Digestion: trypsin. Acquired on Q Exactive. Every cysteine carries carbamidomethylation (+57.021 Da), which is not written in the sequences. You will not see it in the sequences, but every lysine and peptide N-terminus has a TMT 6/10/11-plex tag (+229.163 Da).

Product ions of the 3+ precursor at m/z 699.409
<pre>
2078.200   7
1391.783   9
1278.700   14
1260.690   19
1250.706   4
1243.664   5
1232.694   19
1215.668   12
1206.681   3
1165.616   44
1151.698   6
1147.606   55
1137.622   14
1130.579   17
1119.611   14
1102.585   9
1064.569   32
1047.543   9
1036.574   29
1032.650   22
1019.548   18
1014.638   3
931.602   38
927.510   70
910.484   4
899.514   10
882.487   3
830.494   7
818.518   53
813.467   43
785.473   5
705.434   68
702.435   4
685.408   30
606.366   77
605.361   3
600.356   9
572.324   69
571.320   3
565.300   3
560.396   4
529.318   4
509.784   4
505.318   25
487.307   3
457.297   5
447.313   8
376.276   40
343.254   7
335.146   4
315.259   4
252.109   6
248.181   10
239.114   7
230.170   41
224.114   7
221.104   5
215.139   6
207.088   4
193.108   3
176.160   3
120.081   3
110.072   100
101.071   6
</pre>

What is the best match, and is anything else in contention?
#1 LNDIQNHTLLVTEK	99%

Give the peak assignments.
101.071 → imm. Q
110.072 → imm. H
215.139 → int. TL
221.104 → int. HT-H2O
224.114 → int. NH-CO
230.170 → cleaved tag
239.114 → int. HT
252.109 → int. NH
315.259 → a1
343.254 → b1
376.276 → y1
457.297 → b2
487.307 → y2-H2O
505.318 → y2
572.324 → b3
606.366 → y3
685.408 → b4
705.434 → y4
785.473 → a5
813.467 → b5
818.518 → y5
899.514 → a6
910.484 → b6-NH3
927.510 → b6
931.602 → y6
1014.638 → y7-H2O
1032.650 → y7
1036.574 → a7
1047.543 → b7-NH3
1064.569 → b7
1137.622 → a8
1147.606 → b8-H2O
1151.698 → y8-H2O
1165.616 → b8
1250.706 → a9
1260.690 → b9-H2O
1278.700 → b9
1391.783 → b10

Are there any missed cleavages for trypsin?
No, none.

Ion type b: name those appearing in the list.
b1, b2, b3, b4, b5, b6, b7, b8, b9 and b10.